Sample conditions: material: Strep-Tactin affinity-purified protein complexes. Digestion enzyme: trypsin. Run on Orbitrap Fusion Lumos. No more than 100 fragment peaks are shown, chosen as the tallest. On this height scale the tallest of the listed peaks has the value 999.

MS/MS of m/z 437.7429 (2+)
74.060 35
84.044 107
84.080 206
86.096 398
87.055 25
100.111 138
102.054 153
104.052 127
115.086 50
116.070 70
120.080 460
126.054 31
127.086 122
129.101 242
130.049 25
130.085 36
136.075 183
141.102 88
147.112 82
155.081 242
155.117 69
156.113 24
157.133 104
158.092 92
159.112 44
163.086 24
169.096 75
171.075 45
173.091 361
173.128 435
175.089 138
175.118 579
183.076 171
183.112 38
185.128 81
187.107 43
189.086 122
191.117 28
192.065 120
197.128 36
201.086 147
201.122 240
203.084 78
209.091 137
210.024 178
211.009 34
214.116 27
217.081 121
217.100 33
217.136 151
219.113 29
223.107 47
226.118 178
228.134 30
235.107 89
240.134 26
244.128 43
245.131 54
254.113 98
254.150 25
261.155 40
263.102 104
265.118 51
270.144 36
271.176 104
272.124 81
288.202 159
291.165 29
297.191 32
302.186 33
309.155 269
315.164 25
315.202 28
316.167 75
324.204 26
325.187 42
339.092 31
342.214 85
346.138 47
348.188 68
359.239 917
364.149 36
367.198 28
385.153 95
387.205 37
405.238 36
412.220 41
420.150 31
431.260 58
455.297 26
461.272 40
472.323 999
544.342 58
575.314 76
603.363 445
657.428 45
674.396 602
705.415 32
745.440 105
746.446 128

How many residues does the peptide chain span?
Length: 8 residues.

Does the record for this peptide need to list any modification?
No, there is none to report.

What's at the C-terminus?
Arginine, symbol R.

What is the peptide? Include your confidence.
EAAMIALR
ID confidence: near certain, 99%
Also possible: -

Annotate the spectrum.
{"y(4)": 472.323, "y(3)": 359.239, "y(6)": 674.396, "y(1)": 175.118, "y(5)": 603.363, "immonium L/I": 86.096, "a(2)": 173.091, "b(2)-18": 183.076, "y(2)": 288.202, "a(1)": 102.054, "int. MI-28": 217.136, "b(2)": 201.086, "int. AM-28": 175.089, "immonium M": 104.052, "immonium E-18": 84.044, "y(7)": 745.440, "int. IA-28": 157.133, "y(2)-17": 271.176, "b(3)-18": 254.113, "b(4)-18": 385.153, "y(1)-17": 158.092, "y(3)-17": 342.214, "b(3)": 272.124, "int. IA": 185.128, "int. AM": 203.084, "int. AMI": 316.167, "int. MI": 245.131, "a(3)": 244.128, "int. AAMI": 387.205, "y(5)^2": 302.186, "y(4)-17": 455.297}